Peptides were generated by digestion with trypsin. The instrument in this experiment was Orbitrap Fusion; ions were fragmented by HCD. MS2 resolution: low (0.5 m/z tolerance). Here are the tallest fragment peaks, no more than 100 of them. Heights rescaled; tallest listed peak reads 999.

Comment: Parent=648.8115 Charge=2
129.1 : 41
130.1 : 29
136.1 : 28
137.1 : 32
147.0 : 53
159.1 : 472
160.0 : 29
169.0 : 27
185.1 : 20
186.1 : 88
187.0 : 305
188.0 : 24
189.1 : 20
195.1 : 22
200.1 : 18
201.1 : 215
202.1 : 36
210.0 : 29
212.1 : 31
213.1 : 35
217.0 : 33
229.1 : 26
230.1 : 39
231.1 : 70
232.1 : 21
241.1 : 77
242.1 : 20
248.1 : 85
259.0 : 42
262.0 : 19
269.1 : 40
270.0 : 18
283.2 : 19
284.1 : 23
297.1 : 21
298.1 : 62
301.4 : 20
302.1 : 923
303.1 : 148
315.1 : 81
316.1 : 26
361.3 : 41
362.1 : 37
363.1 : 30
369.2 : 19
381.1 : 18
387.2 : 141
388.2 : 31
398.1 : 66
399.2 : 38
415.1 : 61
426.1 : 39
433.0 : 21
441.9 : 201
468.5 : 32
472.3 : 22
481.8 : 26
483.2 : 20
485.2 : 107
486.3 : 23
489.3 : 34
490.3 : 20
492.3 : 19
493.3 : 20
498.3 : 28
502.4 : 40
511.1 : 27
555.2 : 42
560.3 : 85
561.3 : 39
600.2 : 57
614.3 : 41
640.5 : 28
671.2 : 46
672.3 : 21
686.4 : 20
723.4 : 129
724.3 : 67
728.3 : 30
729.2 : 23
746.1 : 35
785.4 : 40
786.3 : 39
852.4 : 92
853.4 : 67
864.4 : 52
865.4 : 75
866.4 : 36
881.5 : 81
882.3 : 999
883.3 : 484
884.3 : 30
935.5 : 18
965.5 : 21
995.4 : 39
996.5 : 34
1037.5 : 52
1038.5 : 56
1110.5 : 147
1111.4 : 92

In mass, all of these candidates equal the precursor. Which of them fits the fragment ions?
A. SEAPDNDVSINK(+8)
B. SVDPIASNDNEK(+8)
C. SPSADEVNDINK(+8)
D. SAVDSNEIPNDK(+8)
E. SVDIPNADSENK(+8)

Selected: E, SVDIPNADSENK(+8).

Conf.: very strong, 99%
Fragment ions: {"882.3": "y8+", "302.1": "b3+", "883.3": "y8+ isotope", "159.1": "a2+", "187.0": "b2+", "441.9": "y8++", "1110.5": "y10+", "387.2": "a4+", "485.2": "y4+", "1111.4": "y10+ isotope", "865.4": "y8-NH3+", "398.1": "y3+", "415.1": "b4+", "600.2": "y5+", "864.4": "y8-H2O+", "671.2": "y6+", "269.1": "y2+", "995.4": "y9+", "866.4": "y8-NH3+ isotope", "169.0": "b2-H2O+", "486.3": "y4+ isotope", "284.1": "b3-H2O+", "672.3": "y6+ isotope", "381.1": "y3-NH3+"}